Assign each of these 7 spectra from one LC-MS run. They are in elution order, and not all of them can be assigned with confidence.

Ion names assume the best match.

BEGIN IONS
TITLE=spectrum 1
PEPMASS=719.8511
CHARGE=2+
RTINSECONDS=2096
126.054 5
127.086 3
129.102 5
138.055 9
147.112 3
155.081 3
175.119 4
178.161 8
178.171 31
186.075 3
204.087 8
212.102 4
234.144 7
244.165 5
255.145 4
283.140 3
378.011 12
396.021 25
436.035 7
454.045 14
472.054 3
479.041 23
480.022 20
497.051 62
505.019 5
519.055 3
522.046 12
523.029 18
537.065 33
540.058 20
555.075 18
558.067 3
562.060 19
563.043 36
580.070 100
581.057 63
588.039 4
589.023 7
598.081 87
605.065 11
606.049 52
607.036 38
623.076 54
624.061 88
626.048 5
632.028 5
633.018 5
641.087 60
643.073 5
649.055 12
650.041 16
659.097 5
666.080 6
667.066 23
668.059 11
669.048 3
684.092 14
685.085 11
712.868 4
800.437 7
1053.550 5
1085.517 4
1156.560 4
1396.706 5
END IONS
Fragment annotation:
a2: 127.086
y1-H2O: 129.102
y1: 147.112
b2: 155.081
b3: 212.102
y2: 234.144
a4: 255.145
b4: 283.140
y9: 1085.517
y10: 1156.560
Best hit: GPGAASEHQQEISK
Assignment confidence: high, 90%
Precursor mass error: +2.0 ppm
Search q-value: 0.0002
Organism: Mus musculus
Residues the ladder does not order: G1-P2, S6-I12

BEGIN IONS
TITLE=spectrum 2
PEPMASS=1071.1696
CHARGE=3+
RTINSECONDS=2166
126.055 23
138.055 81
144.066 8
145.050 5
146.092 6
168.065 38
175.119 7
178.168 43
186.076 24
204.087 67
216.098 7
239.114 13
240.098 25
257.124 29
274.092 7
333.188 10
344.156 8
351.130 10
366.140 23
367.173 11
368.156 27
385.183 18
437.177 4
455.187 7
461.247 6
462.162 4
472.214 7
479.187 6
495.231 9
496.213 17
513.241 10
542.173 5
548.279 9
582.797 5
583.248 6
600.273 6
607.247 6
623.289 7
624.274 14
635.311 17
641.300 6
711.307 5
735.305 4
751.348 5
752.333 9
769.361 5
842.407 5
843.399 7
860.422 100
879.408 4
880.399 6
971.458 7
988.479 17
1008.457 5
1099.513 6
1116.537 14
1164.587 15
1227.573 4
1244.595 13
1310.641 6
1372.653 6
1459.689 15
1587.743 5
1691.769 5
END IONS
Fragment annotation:
y1: 175.119
int. QS: 216.098
b2-H2O: 239.114
b2-NH3: 240.098
b2: 257.124
y3: 333.188
int. QQS: 344.156
b3-H2O: 367.173
b3-NH3: 368.156
b3: 385.183
y4: 461.247
int. QQQS: 472.214
b4-H2O: 495.231
b4-NH3: 496.213
b4: 513.241
y5: 548.279
b5-H2O: 623.289
b5-NH3: 624.274
y6: 635.311
b5: 641.300
b6-H2O: 751.348
b6-NH3: 752.333
b6: 769.361
y8-H2O: 842.407
y8-NH3: 843.399
y8: 860.422
b7-H2O: 879.408
b7-NH3: 880.399
y9-NH3: 971.458
y9: 988.479
b8-NH3: 1008.457
y10-NH3: 1099.513
y10: 1116.537
y11-NH3: 1227.573
y11: 1244.595
y12: 1372.653
y13: 1459.689
y14: 1587.743
Best hit: QQQQQQQQQQSQQQSQQQQPQSSQGTR
Assignment confidence: very high, 99%
Precursor mass error: +3.8 ppm
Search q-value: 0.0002
Organism: Mus musculus
Residues the ladder does not order: Q7-Q13, P20-Q21, G25-T26

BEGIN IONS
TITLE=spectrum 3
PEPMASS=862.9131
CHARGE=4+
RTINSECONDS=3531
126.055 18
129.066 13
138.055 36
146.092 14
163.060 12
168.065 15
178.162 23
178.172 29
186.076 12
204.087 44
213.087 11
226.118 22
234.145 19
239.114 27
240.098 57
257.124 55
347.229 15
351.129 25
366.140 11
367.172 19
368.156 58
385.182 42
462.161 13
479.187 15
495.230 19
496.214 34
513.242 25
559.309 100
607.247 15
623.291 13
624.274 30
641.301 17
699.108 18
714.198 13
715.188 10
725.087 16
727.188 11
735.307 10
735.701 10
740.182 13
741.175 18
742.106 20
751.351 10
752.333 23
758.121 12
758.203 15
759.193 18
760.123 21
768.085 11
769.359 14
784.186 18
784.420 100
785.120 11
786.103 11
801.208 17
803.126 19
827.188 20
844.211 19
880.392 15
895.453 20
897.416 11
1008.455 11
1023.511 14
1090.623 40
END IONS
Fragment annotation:
y2: 234.145
y3: 347.229
y5: 559.309
y7: 784.420
y8-NH3: 895.453
y9-NH3: 1023.511
Best hit: GSASNAQQQQQQQQQQQQQQQQQPQPDLSK
Assignment confidence: low, 60%

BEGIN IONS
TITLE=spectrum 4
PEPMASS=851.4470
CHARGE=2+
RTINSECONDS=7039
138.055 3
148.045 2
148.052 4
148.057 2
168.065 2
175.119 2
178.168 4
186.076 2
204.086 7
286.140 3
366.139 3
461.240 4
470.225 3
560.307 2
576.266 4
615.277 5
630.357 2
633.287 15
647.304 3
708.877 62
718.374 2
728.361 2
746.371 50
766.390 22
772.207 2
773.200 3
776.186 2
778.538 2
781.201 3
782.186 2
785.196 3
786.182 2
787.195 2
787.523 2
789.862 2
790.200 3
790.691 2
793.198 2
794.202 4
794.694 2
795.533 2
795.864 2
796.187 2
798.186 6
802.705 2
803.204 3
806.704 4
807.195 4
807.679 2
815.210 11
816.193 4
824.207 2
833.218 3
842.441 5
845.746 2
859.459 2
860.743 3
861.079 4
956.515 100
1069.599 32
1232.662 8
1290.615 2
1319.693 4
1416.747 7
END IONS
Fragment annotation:
y1: 175.119
b3: 286.140
int. PSYL: 461.240
b5: 470.225
b6-H2O: 615.277
y5: 630.357
b6: 633.287
y12^2: 708.877
a7: 718.374
b7-H2O: 728.361
b7: 746.371
y13^2: 766.390
p-H2O^2: 842.441
y7: 859.459
y8: 956.515
y9: 1069.599
y10: 1232.662
y11: 1319.693
y12: 1416.747
Best hit: VADPSYLPTQQDVLR
Assignment confidence: very high, 99%
Precursor mass error: +3.6 ppm
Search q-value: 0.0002
Organism: Mus musculus
Residues the ladder does not order: V1-A2, T9-Q10, Q11-L14

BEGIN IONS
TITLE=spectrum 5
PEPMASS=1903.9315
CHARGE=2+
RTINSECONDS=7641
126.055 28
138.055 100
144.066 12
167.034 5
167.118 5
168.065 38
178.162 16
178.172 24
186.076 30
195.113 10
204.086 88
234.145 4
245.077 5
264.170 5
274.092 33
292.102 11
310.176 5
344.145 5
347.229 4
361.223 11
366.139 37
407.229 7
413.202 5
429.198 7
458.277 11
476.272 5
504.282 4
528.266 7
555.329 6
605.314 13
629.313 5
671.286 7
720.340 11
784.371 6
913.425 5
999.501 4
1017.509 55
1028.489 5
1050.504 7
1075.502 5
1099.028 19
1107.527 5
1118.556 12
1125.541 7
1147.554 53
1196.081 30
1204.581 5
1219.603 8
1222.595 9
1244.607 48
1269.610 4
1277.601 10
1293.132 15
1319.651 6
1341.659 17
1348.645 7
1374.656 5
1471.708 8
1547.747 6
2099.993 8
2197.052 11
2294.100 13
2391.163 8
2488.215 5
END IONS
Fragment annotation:
b2-H2O: 167.118
int. PP: 195.113
y2: 234.145
int. DE: 245.077
int. DEV: 344.145
y3: 347.229
int. PSLD: 413.202
b4: 429.198
y4: 476.272
b5: 528.266
y5: 605.314
b6: 629.313
int. PSLDEE: 671.286
y6: 720.340
b9-H2O: 913.425
y9-H2O: 999.501
y9: 1017.509
b10: 1028.489
y19^2: 1050.504
y20^2: 1099.028
b11-H2O: 1107.527
y10: 1118.556
b11: 1125.541
y21^2: 1147.554
y22^2: 1196.081
b12-H2O: 1204.581
y11: 1219.603
b12: 1222.595
y23^2: 1244.607
y24^2: 1293.132
b13: 1319.651
y25^2: 1341.659
y12: 1348.645
y14: 1547.747
y19: 2099.993
y20: 2197.052
y21: 2294.100
y22: 2391.163
y23: 2488.215
Best hit: ALDEVTSSQPPPPPPPPPPTQEAQETTPSLDEELSK
Assignment confidence: very high, 99%
Precursor mass error: +1.6 ppm
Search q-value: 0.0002
Organism: Mus musculus
Residues the ladder does not order: A1-E4, S7-P10, P18-E22, A23-Q24, P28-L30, S35-K36

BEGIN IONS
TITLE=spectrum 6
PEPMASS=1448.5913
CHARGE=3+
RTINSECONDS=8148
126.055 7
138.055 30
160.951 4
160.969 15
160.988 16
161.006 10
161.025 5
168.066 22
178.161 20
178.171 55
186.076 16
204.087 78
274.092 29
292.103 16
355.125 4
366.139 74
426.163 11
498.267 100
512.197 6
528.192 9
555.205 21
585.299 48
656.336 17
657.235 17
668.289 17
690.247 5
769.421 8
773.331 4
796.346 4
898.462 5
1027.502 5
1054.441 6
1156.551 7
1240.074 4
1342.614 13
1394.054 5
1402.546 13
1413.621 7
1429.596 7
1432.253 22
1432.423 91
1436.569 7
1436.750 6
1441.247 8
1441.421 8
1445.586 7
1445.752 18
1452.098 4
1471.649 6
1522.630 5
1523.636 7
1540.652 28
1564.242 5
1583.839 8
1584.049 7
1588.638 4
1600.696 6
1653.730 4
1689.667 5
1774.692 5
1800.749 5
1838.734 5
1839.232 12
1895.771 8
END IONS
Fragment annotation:
b3: 355.125
b4: 426.163
y4: 498.267
b5: 555.205
y5: 585.299
y6: 656.336
b6: 668.289
y7: 769.421
b7: 796.346
y8: 898.462
y9: 1027.502
b10: 1054.441
y10: 1156.551
y12: 1342.614
y25-NH3^2: 1394.054
y25^2: 1402.546
y26^2: 1452.098
y13: 1471.649
b15-H2O: 1522.630
b15-NH3: 1523.636
b15: 1540.652
y14: 1600.696
y33^2: 1774.692
y34^2: 1838.734
y34^2+i: 1839.232
Best hit: (-17.03)-QQDAEIQGNSDGSQVGEDAGEEEEEEEEGEEEELASPPER
Assignment confidence: high, 90%
Precursor mass error: +3.0 ppm
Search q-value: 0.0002
Organism: Mus musculus
Residues the ladder does not order: Q1-D3, G8-S10, D11-Q14, G16-E26, G29-E30, P37-R40

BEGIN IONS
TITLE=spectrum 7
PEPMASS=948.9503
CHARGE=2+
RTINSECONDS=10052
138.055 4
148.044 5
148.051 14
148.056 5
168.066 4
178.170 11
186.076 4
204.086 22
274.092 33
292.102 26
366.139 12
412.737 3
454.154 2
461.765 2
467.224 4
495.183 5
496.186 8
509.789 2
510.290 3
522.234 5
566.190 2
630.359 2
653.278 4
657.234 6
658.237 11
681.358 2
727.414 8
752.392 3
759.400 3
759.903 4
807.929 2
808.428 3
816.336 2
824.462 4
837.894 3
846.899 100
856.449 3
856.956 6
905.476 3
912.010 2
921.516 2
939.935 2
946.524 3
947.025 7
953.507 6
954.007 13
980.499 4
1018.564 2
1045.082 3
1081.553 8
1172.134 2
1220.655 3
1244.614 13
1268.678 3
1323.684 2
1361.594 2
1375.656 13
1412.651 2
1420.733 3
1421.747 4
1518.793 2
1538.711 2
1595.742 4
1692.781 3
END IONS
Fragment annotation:
y3: 467.224
b5: 522.234
b6: 653.278
y5: 681.358
y6: 752.392
b7: 816.336
y14-H2O^2: 837.894
y14^2: 846.899
p-H2O^2: 939.935
y8: 980.499
y9: 1081.553
y10: 1244.614
y11: 1375.656
b13-H2O: 1412.651
y12: 1538.711
y13: 1595.742
y14: 1692.781
Best hit: GFPGYMYTDLATIYER
Assignment confidence: very high, 99%
Precursor mass error: +5.1 ppm
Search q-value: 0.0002
Residues the ladder does not order: G1-F2, D9-L10, T12-I13, Y14-R16

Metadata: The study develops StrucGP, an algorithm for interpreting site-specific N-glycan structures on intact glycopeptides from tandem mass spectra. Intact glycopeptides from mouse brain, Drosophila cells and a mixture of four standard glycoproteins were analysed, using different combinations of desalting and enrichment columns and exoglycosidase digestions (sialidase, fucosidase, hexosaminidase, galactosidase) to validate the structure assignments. Recorded for this sample: organism: Mus musculus; material: brain; treatment: untreated; extract: C18 desalting, MAX then HILIC glycopeptide enrichment. Digestion enzyme: trypsin. Mass spectrometer: Orbitrap Fusion Lumos. Fragmentation method: HCD.